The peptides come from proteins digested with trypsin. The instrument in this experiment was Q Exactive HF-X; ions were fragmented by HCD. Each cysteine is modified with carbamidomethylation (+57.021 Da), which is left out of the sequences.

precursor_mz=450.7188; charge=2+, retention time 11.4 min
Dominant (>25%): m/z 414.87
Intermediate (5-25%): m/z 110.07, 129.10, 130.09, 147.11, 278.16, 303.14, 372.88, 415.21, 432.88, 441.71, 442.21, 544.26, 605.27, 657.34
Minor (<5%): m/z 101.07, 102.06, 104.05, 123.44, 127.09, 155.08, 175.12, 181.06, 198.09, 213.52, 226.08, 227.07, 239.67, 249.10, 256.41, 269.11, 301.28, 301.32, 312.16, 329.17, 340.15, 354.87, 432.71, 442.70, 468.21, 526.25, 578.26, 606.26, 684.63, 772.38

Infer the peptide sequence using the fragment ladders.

Precursor (2+) at m/z 450.7188: neutral mass 899.423 Da.

y ions, from the C-terminus, starting at water plus a proton (19.018):
y1 147.11: +128.09 = K
y2 278.16: +131.05 = M
y3 415.21: +137.05 = H
y4 544.26: +129.05 = E
y5 657.34: +113.08 = L/I
y6 772.38: +115.04 = D
Subtracting the last y ion from MH+: 128.05 = Q

Assigned peptide QDIEHMK, theoretical mass 899.417 Da. The ladders do not distinguish L from I.

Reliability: 99%
Peak assignments:
- 442.21: prec-NH3++
- 129.10: y1-H2O
- 441.71: prec-H2O++
- 147.11: y1
- 110.07: imm. H
- 278.16: y2
- 130.09: y1-NH3
- 415.21: y3
- 605.27: b5-H2O
- 303.14: b5-H2O++
- 657.34: y5
- 544.26: y4
- 102.06: imm. E
- 468.21: b4-H2O
- 526.25: y4-H2O
- 606.26: b5-NH3
- 101.07: a1
- 329.17: y5++
- 772.38: y6
- 226.08: b2-H2O
- 227.07: b2-NH3
- 104.05: imm. M
- 340.15: b3-NH3